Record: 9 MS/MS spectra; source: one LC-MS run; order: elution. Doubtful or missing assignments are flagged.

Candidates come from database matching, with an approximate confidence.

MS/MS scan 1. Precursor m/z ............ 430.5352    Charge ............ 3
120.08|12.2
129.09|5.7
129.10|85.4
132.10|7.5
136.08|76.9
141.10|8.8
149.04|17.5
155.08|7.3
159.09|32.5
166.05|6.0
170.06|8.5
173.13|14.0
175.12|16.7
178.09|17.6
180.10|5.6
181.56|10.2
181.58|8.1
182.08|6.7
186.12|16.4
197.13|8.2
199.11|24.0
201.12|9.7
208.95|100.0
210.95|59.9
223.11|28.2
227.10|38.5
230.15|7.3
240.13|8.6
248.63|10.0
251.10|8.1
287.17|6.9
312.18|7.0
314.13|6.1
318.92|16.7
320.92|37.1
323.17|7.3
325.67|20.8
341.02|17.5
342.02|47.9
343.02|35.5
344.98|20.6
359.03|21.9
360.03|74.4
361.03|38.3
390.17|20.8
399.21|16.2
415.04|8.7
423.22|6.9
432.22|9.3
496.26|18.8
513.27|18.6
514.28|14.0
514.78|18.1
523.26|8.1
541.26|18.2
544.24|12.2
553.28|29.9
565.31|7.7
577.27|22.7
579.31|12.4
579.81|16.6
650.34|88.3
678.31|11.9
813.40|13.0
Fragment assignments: 136.08 Y immonium, 175.12 y1, 223.11 a2, 248.63 y4 2+, 251.10 b2, 312.18 y2, 314.13 internal-SPE, 325.67 y6 2+, 390.17 internal-PEY, 399.21 y3, 496.26 y4, 544.24 internal-PEYPG, 553.28 y5, 650.34 y6, 813.40 y7
Best candidate: YSPEYPGPSHR (99%)
Monoisotopic mass: 1288.5836 Da
Share of listed intensity explained: 27%
Source protein: Septin-7 (SEPTIN7, Q16181)
Residues the ladder does not order: Y1-S2, P3-E4

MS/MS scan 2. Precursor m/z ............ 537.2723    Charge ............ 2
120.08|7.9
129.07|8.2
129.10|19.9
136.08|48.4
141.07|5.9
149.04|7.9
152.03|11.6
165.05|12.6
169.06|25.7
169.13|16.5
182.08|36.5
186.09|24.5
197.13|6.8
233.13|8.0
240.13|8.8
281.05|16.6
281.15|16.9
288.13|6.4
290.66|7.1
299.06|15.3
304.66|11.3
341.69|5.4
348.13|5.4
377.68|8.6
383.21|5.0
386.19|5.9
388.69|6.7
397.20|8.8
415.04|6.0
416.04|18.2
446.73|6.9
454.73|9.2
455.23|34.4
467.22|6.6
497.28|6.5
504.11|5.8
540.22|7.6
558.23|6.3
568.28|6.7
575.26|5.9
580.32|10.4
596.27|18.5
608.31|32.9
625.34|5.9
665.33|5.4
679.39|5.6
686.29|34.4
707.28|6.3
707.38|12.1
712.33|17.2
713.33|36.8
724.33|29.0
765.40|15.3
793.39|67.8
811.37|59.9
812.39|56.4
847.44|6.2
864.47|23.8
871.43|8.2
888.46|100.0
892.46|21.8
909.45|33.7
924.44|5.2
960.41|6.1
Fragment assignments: 136.08 Y immonium, 169.06 b2-NH3, 182.08 y1, 186.09 b2, 281.15 y2, 388.69 b7-NH3 2+, 397.20 b7 2+, 446.73 b8 2+, 568.28 b5, 608.31 internal-PREPQ, 665.33 b6, 707.38 internal-PREPQV, 765.40 a7, 793.39 b7, 864.47 a8, 871.43 y7-NH3, 888.46 y7, 892.46 b8
Best candidate: GQPREPQVY (99%)
Monoisotopic mass: 1072.5302 Da
Share of listed intensity explained: 42%
Residues the ladder does not order: G1-Q2, P3-E5

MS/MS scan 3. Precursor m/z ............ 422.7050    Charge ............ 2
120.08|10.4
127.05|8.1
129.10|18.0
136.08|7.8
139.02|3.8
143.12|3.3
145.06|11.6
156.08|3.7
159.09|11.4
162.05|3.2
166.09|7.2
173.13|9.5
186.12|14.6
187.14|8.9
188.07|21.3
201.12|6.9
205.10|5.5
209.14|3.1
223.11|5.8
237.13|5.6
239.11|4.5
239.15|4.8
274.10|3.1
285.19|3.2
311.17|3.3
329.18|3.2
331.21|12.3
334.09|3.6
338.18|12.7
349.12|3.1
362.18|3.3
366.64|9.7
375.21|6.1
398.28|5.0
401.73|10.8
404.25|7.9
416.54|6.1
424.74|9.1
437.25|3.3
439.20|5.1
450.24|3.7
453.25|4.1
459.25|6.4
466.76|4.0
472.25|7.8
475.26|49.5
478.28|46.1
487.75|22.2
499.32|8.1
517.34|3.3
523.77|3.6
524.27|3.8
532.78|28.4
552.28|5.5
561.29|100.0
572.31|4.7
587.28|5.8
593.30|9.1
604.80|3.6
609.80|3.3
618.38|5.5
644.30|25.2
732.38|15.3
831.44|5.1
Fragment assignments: 159.09 W immonium, 173.13 a2, 201.12 b2, 205.10 y1, 338.18 b3, 437.25 b4
Best candidate: VTHVSDW selected as M+1 (65%); alternatively another sequence or form (35%)

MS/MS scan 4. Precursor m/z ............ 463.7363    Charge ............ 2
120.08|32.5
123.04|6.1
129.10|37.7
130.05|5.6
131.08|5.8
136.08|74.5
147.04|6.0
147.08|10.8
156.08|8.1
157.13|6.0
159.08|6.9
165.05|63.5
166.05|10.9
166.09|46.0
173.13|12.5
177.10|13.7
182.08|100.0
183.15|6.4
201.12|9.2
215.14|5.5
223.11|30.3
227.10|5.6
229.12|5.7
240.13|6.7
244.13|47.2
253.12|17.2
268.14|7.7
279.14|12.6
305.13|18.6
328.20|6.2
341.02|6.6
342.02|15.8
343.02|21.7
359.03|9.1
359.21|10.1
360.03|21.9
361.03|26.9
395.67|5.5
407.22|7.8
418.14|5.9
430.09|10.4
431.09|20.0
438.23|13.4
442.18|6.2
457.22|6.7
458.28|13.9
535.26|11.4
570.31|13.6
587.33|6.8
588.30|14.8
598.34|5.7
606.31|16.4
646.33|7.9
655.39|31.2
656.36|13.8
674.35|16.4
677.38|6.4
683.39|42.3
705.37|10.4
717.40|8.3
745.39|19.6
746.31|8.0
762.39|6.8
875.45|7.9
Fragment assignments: 136.08 Y immonium, 182.08 y1, 253.12 y2, 359.21 b3, 458.28 b4, 587.33 b5, 674.35 b6, 717.40 a7, 745.39 b7
Best candidate: KMVVESAY (99%)
Monoisotopic mass: 925.4579 Da
Share of listed intensity explained: 25%
Source protein: L-lactate dehydrogenase B chain (LDHB, P07195)
Residues the ladder does not order: K1-V3

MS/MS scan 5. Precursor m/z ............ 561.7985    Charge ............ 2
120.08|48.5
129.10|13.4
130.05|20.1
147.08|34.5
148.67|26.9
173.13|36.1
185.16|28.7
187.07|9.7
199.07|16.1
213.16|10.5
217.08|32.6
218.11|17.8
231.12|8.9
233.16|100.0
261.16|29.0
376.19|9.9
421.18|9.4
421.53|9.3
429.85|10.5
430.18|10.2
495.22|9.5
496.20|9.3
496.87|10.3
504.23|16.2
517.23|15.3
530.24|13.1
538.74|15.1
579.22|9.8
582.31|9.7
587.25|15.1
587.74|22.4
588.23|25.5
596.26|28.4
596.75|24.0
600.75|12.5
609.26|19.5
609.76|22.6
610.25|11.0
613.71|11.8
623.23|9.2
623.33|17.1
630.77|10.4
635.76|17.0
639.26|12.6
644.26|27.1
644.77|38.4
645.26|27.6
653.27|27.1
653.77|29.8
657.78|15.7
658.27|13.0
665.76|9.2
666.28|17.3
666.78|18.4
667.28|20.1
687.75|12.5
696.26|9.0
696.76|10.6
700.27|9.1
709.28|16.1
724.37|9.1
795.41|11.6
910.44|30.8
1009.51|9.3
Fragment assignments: 185.16 a2, 213.16 b2, 795.41 y7, 910.44 y8, 1009.51 y9
Best candidate: IVDNVNQALH (80%); alternatively another sequence or form (20%)

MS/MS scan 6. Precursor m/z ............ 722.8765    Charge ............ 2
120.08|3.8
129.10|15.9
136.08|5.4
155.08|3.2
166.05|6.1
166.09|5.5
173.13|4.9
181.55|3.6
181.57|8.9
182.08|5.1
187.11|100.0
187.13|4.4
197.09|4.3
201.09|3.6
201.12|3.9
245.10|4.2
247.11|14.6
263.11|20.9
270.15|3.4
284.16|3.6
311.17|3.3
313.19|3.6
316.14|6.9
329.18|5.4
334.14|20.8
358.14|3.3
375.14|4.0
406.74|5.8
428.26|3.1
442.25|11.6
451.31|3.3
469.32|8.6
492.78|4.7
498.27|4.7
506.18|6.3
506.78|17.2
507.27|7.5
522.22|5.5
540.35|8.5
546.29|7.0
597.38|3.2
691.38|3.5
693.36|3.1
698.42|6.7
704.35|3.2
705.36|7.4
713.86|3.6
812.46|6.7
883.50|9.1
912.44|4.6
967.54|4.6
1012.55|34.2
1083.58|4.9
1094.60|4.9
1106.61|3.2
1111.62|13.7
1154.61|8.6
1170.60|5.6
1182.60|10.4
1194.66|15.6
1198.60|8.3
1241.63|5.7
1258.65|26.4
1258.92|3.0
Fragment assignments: 187.11 y2, 201.09 internal-AE, 245.10 internal-M(ox)P, 247.11 internal-VM(ox), 270.15 y3-CH4SO, 316.14 y3-H2O, 334.14 y3, 406.74 b9 2+, 442.25 b10 2+, 451.31 b5-H2O, 469.32 b5, 498.27 b11-NH3 2+, 506.78 b11 2+, 540.35 b6, 597.38 b7, 698.42 b8, 812.46 b9, 883.50 b10, 912.44 y10-CH4SO, 1012.55 b11, 1094.60 b12-NH3, 1111.62 b12, 1194.66 b13-CH4SO, 1241.63 b13-NH3, 1258.65 b13
Best candidate: AGVKIAGTNAEVM(ox)PA (99%)
Monoisotopic mass: 1443.7392 Da
Share of listed intensity explained: 61%
Source protein: Glutamine synthetase (GLUL, P15104)
Residues the ladder does not order: A1-I5, P14-A15

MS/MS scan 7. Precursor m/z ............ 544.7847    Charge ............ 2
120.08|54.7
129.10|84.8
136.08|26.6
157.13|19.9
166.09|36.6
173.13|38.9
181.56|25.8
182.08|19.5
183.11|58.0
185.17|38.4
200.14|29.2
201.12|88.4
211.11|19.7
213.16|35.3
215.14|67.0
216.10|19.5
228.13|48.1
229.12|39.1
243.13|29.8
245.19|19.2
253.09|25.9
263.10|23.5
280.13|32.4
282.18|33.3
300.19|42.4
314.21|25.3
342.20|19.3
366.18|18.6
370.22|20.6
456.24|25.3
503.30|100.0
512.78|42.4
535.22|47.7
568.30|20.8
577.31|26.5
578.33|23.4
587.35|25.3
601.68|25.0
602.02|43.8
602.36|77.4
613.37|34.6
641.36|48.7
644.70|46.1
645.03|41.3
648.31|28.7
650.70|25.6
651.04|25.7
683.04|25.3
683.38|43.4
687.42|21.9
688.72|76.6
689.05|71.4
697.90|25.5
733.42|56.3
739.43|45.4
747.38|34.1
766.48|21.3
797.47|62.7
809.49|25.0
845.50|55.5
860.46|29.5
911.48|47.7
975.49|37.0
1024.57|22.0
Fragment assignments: 136.08 Y immonium, 182.08 y1, 201.12 a2, 211.11 b2-H2O, 229.12 b2, 314.21 a3, 342.20 b3, 535.22 y4, 648.31 y5, 747.38 y6, 860.46 y7, 975.49 y8
Best candidate: LDIVLHDTY (98%)
Monoisotopic mass: 1087.5550 Da
Share of listed intensity explained: 17%
Source protein: Cytochrome c oxidase subunit 1 (MT-CO1, P00395)
Residues the ladder does not order: H6-T8

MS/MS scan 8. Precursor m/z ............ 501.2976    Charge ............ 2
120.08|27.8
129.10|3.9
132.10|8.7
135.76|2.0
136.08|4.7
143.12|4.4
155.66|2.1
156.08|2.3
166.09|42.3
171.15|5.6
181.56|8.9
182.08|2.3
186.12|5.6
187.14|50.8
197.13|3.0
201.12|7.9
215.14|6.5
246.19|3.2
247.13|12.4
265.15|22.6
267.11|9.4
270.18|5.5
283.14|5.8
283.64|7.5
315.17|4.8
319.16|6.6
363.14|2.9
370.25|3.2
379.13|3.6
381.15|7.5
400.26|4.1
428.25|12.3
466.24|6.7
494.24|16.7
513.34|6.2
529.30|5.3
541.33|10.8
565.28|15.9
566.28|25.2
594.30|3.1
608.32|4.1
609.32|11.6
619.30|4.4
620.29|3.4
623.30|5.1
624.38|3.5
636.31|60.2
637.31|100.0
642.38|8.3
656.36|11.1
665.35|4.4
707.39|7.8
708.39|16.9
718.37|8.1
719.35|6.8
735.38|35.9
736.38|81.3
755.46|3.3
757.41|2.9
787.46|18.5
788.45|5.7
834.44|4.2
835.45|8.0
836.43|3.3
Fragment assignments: 132.10 y1, 187.14 a2, 197.13 b2-H2O, 215.14 b2, 247.13 y2, 265.15 b5 2+, 400.26 b4, 529.30 b5, 624.38 b6-H2O, 642.38 b6, 755.46 b7, 787.46 y7
Best candidate: TIGKEIIDL (80%); alternatively another sequence or form (20%)

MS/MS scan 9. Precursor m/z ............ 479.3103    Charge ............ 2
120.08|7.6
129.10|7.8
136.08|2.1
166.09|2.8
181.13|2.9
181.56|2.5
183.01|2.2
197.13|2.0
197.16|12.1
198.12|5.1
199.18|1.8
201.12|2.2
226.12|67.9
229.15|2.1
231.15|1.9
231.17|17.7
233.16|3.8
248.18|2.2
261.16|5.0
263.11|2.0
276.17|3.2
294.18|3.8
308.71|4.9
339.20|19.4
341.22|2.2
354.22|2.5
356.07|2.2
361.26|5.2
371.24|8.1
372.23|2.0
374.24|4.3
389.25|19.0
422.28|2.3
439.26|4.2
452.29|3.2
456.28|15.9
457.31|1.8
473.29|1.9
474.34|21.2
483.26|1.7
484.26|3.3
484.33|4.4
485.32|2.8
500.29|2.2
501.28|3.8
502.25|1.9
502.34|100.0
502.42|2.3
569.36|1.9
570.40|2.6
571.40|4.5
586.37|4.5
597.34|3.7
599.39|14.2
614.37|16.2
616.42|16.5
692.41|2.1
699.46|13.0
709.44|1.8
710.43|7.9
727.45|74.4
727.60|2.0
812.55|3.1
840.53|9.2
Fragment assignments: 120.08 F immonium, 198.12 internal-PQ-CO, 226.12 internal-PQ, 231.17 y2, 233.16 internal-FI-CO, 248.18 a2, 261.16 internal-FI, 276.17 b2, 339.20 internal-IPQ, 341.22 y3-H2O, 361.26 a3, 371.24 b3-H2O, 374.24 internal-FII, 389.25 b3, 439.26 y4-NH3, 452.29 internal-IIPQ, 456.28 y4, 474.34 a4, 484.33 b4-H2O, 485.32 b4-NH3, 502.34 b4, 569.36 y5, 571.40 a5, 599.39 b5, 699.46 a6, 709.44 b6-H2O, 710.43 b6-NH3, 727.45 b6, 840.53 b7
Best candidate: KFIIPQIV (99%)
Monoisotopic mass: 956.6059 Da
Share of listed intensity explained: 77%
Source protein: L-lactate dehydrogenase B chain (LDHB, P07195)
Residues the ladder does not order: K1-F2

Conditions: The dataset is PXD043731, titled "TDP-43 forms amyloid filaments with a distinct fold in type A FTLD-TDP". Taxonomy: Homo sapiens. The study determines cryo-EM structures of assembled TDP-43 filaments from prefrontal cortex of individuals with type A FTLD-TDP. Mass spectrometry of the sarkosyl-insoluble, pronase-treated filament fraction was used to identify post-translational modifications of assembled TDP-43. The two runs are STAGE-tip fractions of chymotryptic digests; there is no control group. enzyme=chymotrypsin. Setup: Orbitrap Eclipse, HCD.